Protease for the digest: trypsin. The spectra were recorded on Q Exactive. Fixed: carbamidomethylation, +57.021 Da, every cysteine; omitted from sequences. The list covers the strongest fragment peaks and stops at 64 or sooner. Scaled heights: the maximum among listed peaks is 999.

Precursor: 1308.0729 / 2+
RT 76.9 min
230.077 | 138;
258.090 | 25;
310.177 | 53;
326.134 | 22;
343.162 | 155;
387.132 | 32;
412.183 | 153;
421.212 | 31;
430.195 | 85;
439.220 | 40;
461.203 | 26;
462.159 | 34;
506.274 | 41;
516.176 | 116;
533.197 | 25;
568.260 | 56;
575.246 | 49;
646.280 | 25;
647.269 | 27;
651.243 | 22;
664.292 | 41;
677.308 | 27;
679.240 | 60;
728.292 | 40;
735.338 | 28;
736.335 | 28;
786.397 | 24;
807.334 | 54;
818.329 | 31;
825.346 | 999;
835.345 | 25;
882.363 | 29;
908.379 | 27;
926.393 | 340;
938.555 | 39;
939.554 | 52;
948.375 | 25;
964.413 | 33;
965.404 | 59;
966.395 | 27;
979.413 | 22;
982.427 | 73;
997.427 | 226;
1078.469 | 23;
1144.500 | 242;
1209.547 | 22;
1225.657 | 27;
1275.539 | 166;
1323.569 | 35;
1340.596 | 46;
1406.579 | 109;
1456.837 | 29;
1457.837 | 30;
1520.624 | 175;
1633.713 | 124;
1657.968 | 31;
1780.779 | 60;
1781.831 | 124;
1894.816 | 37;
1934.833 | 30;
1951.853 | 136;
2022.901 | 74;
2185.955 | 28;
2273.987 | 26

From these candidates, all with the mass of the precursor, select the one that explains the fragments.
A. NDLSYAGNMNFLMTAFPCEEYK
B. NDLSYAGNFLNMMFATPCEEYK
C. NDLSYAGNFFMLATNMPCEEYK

Pick B, NDLSYAGNFLNMMFATPCEEYK.

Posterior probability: 0.99
Fragment matches:
* 230.077 = b2
* 258.090 = internal PC
* 310.177 = y2
* 326.134 = b3-NH3
* 343.162 = b3
* 387.132 = internal PCE
* 412.183 = b4-H2O
* 421.212 = y3-H2O
* 430.195 = b4
* 439.220 = y3
* 516.176 = internal PCEE
* 568.260 = y4
* 575.246 = b5-H2O
* 646.280 = b6-H2O
* 647.269 = b6-NH3
* 664.292 = b6
* 679.240 = internal PCEEY
* 728.292 = y5
* 807.334 = y6-H2O
* 818.329 = b8-NH3
* 825.346 = y6
* 908.379 = y7-H2O
* 926.393 = y7
* 964.413 = b9-H2O
* 965.404 = b9-NH3
* 966.395 = b9-NH3 isotope
* 979.413 = y8-H2O
* 982.427 = b9
* 997.427 = y8
* 1144.500 = y9
* 1209.547 = b11
* 1275.539 = y10
* 1323.569 = b12-NH3
* 1340.596 = b12
* 1406.579 = y11
* 1520.624 = y12
* 1633.713 = y13
* 1780.779 = y14
* 1894.816 = y15
* 1951.853 = y16
* 2185.955 = y18